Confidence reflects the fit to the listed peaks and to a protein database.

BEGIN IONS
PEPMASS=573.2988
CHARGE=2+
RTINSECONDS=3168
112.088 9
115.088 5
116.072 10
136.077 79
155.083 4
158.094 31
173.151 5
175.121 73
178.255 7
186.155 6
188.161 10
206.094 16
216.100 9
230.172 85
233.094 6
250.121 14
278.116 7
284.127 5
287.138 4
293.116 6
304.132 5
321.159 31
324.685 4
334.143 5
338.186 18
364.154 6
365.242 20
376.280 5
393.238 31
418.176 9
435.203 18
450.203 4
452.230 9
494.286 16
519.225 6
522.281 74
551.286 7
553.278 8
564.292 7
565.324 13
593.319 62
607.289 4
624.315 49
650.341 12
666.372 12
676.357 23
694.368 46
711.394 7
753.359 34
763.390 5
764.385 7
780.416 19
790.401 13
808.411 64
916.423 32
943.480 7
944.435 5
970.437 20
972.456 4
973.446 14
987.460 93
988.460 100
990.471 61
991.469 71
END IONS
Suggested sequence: [+229.1629]-YEATNYR (near certain, 99%)
Formula: C48[13C]4H77N12[15N]O16
Mass error: +10.0 ppm
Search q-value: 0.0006
Annotation:
  112.088 imm. R-NH3
  136.077 imm. Y
  158.094 y1-NH3+
  175.121 y1+
  216.100 internal-TN
  230.172 tag ion
  250.121 internal-NY-CO
  278.116 internal-NY
  287.138 internal-ATN
  321.159 y2-NH3+
  338.186 y2+
  365.242 a1+
  393.238 b1+
  435.203 y3-NH3+
  450.203 internal-ATNY
  452.230 y3+
  494.286 a2+
  522.281 b2+
  553.278 y4+
  564.292 precursor-H2O++
  565.324 a3+
  593.319 b3+
  607.289 y5-NH3+
  624.315 y5+
  666.372 a4+
  676.357 b4-H2O+
  694.368 b4+
  753.359 y6+
  780.416 a5+
  790.401 b5-H2O+
  808.411 b5+

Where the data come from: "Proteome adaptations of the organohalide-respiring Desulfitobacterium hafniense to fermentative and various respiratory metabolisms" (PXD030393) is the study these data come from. Source organism: Desulfitobacterium hafniense DCB-2. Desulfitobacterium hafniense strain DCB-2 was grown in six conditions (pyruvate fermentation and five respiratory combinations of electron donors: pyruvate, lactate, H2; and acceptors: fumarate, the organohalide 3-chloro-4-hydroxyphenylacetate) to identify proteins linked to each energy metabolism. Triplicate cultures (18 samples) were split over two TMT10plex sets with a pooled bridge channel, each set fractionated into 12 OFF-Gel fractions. Sample details: strain: DCB-2; material: cells; extract: OFF-Gel peptide fraction; fraction: 07. The protease here was trypsin. Instrument: Orbitrap Fusion Lumos (fragmentation by HCD).